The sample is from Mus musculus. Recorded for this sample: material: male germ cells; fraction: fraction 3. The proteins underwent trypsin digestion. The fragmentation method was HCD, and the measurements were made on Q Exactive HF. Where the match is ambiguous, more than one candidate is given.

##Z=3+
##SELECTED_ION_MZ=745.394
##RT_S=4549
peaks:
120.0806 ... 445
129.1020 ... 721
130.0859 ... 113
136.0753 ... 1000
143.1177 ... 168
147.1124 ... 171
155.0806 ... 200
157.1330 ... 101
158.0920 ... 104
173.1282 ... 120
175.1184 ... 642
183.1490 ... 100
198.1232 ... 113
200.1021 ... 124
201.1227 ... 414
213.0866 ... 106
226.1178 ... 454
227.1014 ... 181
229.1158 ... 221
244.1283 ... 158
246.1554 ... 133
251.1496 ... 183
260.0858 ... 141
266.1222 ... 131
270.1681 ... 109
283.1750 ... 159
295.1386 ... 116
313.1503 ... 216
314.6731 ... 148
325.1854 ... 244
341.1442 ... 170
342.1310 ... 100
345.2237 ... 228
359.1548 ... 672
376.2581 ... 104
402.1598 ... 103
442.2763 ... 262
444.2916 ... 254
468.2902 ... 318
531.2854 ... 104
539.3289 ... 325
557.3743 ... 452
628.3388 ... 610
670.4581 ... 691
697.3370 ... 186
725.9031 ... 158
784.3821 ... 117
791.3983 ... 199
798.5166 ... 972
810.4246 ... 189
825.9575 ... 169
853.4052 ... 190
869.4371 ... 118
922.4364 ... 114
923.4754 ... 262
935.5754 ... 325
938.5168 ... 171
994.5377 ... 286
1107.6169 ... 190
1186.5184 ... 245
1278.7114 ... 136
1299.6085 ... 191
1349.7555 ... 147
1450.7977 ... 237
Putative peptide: KDDPQSITADDLHQLLVVAR - 0.99
Formula: C96H160N28O33; Monoisotopic mass: 2233.1703 Da; Intensity explained: 55%; Cleavages seen: 15 of 19; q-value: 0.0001; From protein: Mini-chromosome maintenance complex-binding protein (Mcmbp, Q8R3C0); Precursor neutral mass: 2233.160 Da; Residues the ladder does not order: K1-D2, P4-Q5, S6-I7
Fragment ions: [(175.1184, "y1"), (246.1554, "y2"), (345.2237, "y3"), (444.2916, "y4"), (557.3743, "y5"), (670.4581, "y6"), (798.5166, "y7"), (935.5754, "y8"), (468.2902, "y8²⁺"), (1278.7114, "y11"), (1349.7555, "y12"), (1450.7977, "y13"), (725.9031, "y13²⁺"), (825.9575, "y15²⁺"), (938.5168, "y17²⁺"), (244.1283, "b2"), (359.1548, "b3"), (784.3821, "b7"), (1186.5184, "b11"), (1299.6085, "b12"), (158.0920, "y1-NH3"), (226.1178, "b2-H2O"), (227.1014, "b2-NH3"), (341.1442, "b3-H2O"), (342.1310, "b3-NH3"), (173.1282, "SI-CO internal"), (201.1227, "SI internal"), (213.0866, "DP internal"), (229.1158, "DL internal"), (251.1496, "LH internal"), (266.1222, "HQ internal"), (295.1386, "PQS-H2O internal"), (313.1503, "PQS internal")]